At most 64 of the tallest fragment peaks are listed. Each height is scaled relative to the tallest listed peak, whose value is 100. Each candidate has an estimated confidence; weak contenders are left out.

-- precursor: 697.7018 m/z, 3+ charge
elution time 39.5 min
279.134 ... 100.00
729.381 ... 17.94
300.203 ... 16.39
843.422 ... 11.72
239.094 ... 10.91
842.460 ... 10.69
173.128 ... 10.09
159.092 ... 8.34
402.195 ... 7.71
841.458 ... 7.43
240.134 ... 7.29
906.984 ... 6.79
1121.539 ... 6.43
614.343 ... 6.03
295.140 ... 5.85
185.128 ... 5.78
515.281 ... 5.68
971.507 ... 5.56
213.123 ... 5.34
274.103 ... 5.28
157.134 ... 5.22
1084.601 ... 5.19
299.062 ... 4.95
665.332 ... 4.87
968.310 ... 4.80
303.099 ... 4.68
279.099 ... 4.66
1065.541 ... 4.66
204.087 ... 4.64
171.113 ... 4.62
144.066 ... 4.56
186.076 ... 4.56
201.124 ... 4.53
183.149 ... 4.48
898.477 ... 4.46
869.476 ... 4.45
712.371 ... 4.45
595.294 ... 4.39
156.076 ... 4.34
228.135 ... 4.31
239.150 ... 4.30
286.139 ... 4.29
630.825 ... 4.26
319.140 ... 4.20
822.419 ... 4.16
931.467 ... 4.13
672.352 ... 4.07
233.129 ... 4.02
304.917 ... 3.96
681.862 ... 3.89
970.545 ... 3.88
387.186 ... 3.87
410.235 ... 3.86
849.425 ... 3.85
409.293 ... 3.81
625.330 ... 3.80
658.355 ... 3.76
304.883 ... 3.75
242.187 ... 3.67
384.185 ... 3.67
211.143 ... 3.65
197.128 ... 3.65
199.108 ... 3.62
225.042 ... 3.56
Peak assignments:
279.13 y2 +PY
595.29 y5 +KGM
822.42 y7 +VQ
1121.54 y11
625.33 y12^2 +K
681.86 y13^2 +I
931.47 y18^2
402.20 b4
515.28 b5 +I
614.34 b6 +V
729.38 b7 +D
842.46 b8 +I
970.55 b9 +K
841.46 b17^2
906.98 b18^2 +M
213.12 b2-17
384.19 b4-18
898.48 b18-17^2
171.11 int AV
228.14 int VQ
242.19 int IK
274.10 int TGD
286.14 int GDI
387.19 int TGDI
Match: KTGDIVDIKGNGAVQKGMPY
ID confidence: 99%
Runners-up: -
Precursor mass error: +0.3 ppm
Matched intensity: 52%
Cleavages seen: 11 of 19
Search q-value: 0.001
Protein match: 60S ribosomal protein L21 (HERILL_LOCUS11638, A0A7R8YXJ5)
Protein positions: 35-54
Observed mass: 2090.084 Da

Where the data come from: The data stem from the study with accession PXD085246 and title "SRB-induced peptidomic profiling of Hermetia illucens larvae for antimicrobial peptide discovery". Sample from Hermetia illucens. Conditions of this sample: material: whole larvae; time: fifth-instar larvae, 24 h after challenge; treatment: untreated control; extract: 8 M urea lysate, ultrafiltration filtrate (peptides). Protease digestion: not performed. Instrument: Q Exactive HF-X, HCD.